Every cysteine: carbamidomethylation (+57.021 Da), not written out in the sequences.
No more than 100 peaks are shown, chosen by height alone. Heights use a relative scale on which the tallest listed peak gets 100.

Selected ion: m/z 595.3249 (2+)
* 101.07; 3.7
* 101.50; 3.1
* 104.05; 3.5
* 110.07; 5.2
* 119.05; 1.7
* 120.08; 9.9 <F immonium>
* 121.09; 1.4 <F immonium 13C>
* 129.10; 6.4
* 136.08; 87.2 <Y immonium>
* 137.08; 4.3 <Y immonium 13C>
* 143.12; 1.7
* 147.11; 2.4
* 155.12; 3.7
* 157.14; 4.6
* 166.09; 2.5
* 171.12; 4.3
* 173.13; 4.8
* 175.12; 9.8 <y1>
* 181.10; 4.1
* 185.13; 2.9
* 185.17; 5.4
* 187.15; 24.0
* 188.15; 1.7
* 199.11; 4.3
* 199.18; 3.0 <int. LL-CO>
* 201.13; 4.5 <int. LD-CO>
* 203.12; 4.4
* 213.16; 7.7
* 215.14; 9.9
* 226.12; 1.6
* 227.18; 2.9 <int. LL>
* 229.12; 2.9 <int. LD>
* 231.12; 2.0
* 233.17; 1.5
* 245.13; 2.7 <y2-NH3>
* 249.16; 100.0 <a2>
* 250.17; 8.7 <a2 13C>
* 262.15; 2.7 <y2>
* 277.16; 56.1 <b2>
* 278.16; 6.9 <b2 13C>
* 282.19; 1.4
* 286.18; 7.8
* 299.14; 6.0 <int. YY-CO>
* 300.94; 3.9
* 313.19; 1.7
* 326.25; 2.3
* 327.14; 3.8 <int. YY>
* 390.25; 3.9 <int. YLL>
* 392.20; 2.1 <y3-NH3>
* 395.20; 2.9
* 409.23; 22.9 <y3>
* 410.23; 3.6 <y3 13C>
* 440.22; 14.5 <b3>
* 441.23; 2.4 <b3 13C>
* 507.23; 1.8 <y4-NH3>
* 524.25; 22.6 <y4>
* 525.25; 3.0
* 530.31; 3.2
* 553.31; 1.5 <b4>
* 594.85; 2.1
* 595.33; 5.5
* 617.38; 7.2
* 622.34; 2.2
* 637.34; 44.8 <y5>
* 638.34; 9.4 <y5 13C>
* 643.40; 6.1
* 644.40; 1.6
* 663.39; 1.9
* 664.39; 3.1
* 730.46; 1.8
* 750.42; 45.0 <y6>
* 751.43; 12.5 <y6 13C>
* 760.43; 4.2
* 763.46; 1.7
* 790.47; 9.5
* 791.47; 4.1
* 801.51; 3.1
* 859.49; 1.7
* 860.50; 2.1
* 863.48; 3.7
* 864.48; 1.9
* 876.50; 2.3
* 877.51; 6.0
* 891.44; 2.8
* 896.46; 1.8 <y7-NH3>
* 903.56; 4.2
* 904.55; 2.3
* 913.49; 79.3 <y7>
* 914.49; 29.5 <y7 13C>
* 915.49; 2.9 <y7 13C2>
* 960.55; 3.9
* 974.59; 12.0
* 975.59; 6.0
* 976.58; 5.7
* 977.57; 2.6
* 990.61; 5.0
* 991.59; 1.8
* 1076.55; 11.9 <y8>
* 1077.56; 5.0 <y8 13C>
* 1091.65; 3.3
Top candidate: LYYLLDFSR
How sure: confident, 99%
Other candidates: nothing close
Formula: C58H84N12O15; Calculated monoisotopic mass: 1188.6179 Da; Share of listed intensity explained: 70%; Bond coverage: 8 of 8; Organism: Brochothrix thermosphacta; Observed mass: 1188.635 Da; Residues whose order the peaks leave open: none

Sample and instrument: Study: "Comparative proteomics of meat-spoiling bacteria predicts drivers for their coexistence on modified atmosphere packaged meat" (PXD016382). Experimental condition: material: bacterial cells; medium: meat simulation medium; time: exponential growth phase. Enzymatic digestion was performed using trypsin. These are HCD spectra acquired on Q Exactive HF-X.